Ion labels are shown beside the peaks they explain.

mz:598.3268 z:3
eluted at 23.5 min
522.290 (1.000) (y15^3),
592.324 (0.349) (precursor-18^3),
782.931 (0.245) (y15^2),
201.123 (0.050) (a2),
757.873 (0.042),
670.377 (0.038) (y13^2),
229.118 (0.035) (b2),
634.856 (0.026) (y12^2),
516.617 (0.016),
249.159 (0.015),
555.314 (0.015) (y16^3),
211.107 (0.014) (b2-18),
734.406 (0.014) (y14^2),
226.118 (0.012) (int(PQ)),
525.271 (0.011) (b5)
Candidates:
1. EVPQAASKTHGLLQASR 90%
Mods: none
Molecular formula: C76H129N25O25
Intensity explained: 96%
Measured neutral mass: 1791.959 Da
Residues the ladder does not order: A6-R17

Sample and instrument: Recorded for this sample: run type: standard. These are HCD spectra. Sample: chemically synthesised peptides.